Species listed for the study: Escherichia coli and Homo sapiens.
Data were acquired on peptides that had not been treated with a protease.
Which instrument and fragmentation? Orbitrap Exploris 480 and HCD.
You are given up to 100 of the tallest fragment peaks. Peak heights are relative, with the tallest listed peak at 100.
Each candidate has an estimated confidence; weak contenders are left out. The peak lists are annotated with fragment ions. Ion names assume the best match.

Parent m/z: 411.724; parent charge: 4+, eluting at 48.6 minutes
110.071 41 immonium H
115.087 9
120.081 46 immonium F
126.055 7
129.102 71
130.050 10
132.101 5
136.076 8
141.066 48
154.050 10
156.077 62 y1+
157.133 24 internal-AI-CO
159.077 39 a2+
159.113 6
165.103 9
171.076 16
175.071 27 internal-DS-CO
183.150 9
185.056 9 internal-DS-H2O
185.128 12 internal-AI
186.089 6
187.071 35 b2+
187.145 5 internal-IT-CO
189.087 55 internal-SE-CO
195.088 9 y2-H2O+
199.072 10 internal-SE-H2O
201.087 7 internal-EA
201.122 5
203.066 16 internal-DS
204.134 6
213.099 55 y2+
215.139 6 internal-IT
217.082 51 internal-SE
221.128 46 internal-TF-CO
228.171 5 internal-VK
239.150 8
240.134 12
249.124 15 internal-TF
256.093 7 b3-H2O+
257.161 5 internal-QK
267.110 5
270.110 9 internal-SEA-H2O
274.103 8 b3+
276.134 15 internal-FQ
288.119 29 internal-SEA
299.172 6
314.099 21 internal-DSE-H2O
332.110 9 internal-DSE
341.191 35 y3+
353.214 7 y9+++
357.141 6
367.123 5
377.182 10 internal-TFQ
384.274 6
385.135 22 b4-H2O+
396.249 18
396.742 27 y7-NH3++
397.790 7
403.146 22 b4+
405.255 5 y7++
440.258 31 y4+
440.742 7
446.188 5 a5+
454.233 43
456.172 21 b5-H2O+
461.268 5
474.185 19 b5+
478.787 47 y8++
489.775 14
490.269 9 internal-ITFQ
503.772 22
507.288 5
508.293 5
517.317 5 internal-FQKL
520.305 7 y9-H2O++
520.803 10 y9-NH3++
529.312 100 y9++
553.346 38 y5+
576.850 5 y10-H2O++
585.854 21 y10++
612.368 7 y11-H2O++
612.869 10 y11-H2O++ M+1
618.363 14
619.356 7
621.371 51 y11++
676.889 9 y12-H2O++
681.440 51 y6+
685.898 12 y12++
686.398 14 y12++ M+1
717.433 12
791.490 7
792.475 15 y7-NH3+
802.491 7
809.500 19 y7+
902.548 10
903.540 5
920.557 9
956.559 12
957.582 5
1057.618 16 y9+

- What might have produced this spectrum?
  ADSEAITFQKLVKGH, probability 99%

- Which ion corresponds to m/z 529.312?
  Identity of m/z 529.312: y9++ - the last 9 residues (TFQKLVKGH), charge 2+.

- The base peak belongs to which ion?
  m/z 529.312 corresponds to y9++, i.e. the last 9 residues (TFQKLVKGH), charge 2+.